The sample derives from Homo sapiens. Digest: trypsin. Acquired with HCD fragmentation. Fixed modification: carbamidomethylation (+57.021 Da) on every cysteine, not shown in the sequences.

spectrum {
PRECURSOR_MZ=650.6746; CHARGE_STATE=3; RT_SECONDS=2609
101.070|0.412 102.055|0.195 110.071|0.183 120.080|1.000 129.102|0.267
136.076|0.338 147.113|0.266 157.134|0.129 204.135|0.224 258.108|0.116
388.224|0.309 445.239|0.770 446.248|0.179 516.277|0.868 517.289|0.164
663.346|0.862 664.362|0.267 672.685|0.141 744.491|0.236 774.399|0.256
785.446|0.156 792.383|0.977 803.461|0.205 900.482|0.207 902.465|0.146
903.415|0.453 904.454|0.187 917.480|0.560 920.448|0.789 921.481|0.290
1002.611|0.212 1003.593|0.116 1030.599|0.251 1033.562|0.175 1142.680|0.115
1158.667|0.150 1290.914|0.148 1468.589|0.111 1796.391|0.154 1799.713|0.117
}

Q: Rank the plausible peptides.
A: [Acetyl]-KRELFSNLQEFAGPSGK
Conf.: 0.95

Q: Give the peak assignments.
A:
imm F 120.080
y8 792.383
y6 516.277
y7 663.346
y9 920.448
y5 445.239
b7 917.480
y9-NH3 903.415
imm Q 101.070
y4 388.224
y1-H2O 129.102
y1 147.113
y2 204.135
imm E 102.055
b6-H2O 785.446
b16^2 902.465
internal QE 258.108